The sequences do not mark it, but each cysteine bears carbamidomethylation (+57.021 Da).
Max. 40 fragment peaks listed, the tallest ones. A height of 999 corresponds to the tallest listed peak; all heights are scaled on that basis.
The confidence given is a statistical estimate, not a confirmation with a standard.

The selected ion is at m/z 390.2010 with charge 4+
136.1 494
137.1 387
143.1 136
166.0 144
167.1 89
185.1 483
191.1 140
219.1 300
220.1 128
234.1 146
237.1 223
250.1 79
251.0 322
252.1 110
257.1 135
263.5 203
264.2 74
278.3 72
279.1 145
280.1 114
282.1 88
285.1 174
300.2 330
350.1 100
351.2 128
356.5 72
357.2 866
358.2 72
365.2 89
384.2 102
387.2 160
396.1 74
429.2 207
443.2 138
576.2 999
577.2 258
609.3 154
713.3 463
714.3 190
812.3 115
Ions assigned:
  185.1 y1 +R[Label:13C(6)15N(4)]
  300.2 y2 +D
  429.2 y3 +E
  576.2 y4 +F
  713.3 y5 +H
  357.2 y5^2+
  812.3 y6 +V
  250.1 b2 +LK[Label:13C(6)15N(2)]
  365.2 b3 +D
  282.1 y2-18
  136.1 Y immonium
  577.2 y4 isotope
  714.3 y5 isotope
Leading candidate: LK[Label:13C(6)15N(2)]DYAFVHFEDR[Label:13C(6)15N(4)]
P(correct): 99%
Modified residues: a heavy SILAC label on K2 and a heavy SILAC label on R12
Elemental formula: C60[13C]12H102N12[15N]6O20
Intensity explained: 54%
Species: Homo sapiens
Observed mass: 1556.775 Da

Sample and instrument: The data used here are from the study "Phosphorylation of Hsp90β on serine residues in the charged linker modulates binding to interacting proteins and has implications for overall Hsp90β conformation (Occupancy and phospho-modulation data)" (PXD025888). Sample from Homo sapiens. The peptides were measured on Orbitrap Fusion. Fragment tolerance: 0.5 m/z.